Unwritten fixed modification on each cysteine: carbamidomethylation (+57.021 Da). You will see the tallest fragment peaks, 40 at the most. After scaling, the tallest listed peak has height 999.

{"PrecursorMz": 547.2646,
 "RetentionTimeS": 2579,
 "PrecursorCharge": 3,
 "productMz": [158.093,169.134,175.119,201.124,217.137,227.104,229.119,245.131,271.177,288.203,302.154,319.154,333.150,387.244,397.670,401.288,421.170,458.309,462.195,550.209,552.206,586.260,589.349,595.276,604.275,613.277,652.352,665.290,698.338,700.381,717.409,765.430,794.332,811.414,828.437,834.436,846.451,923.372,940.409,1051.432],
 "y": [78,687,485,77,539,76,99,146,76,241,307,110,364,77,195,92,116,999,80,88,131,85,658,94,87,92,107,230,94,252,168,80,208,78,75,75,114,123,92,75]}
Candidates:
  IMGIPEEEQMGLLR, carrying an aluminium ion in place of three protons (+23.958 Da) at an undetermined site (confidence 90%)
Neutral mass: 1638.772 Da
Matched peaks: 158.093 = y1-NH3, 175.119 = y1, 217.137 = a2, 245.131 = b2, 271.177 = y2-NH3, 288.203 = y2, 302.154 = b3, 401.288 = y3, 458.309 = y4, 589.349 = y5, 604.275 = y10-H2O(2+), 613.277 = y10(2+), 665.290 = b6, 700.381 = y6-NH3, 717.409 = y6, 794.332 = b7, 828.437 = y7-H2O, 846.451 = y7, 923.372 = b8, 1051.432 = b9

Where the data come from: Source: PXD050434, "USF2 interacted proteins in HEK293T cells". This sample is of Homo sapiens origin. Recorded for this sample: strain: HEK293T; material: cells; genotype: overexpression of GFP-USF2; treatment: GFP-Trap pull-down (bait GFP-USF2); extract: GFP-Trap eluate. Digest: trypsin. Spectra were acquired by HCD fragmentation; the instrument was Orbitrap Exploris 240.